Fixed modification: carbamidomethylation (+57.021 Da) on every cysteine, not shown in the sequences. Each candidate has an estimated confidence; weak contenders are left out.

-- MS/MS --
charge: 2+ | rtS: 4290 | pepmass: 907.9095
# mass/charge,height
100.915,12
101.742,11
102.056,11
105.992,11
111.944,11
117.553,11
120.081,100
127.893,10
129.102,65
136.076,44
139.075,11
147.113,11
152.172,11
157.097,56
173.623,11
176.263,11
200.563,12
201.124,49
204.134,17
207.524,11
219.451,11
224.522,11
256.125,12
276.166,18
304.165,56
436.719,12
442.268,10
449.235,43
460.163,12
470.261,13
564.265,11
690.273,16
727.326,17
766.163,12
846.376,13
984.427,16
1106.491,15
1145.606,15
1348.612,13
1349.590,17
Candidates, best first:
1) [Carbamyl]-IFYNQQNHYDGSTGK, probability 0.99
Modified residues: carbamylation on the N-terminus
Backbone bonds with an ion: 8 of 14
Protein's organism: Homo sapiens
Peak assignments: immonium F at 120.08 | a1 at 129.10 | immonium Y at 136.08 | y1 at 147.11 | b1 at 157.10 | y2 at 204.13 | b2 at 304.17 | y5 at 449.24 | y6 at 564.27 | y7 at 727.33 | y8-H2O at 846.38 | y10 at 1106.49

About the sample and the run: Sampled organism(s): Homo sapiens. Recorded for this sample: extract: depleted plasma, basic reversed-phase peptide fraction; fraction: 2. Digested with trypsin. Which fragmentation method? HCD.